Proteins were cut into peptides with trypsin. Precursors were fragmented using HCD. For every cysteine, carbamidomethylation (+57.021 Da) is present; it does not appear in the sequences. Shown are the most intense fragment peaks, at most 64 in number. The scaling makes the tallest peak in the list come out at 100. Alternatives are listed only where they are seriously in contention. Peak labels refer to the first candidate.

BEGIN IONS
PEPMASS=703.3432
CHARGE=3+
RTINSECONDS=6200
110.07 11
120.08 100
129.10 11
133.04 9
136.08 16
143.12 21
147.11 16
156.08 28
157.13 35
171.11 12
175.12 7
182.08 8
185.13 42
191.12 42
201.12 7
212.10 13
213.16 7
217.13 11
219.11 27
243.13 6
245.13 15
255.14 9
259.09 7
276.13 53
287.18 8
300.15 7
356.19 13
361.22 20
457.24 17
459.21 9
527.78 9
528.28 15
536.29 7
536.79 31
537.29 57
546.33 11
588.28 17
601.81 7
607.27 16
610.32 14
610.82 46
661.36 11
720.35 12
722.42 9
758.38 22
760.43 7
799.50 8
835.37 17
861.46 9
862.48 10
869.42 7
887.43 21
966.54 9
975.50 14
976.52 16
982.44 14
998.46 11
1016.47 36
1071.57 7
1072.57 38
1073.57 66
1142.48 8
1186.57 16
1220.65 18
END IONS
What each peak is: y1 +R 175.12 | y5 607.27 | y6 +I 720.35 | y7 +D 835.37 | y8 +F 982.44 | y9 +C 1142.48 | b2 +IV 213.16 | b7 722.42 | b9 +PF 966.54 | b5-H2O 546.33 | immonium H 110.07 | immonium F 120.08 | immonium C(cam) 133.04
Assignment: IVLHTASPFCFDITDSER, high, 90%
Mass error: +1.6 ppm | Matched intensity: 19% | Bonds covered: 8 of 17 | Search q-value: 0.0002 | Neutral mass: 2107.008 Da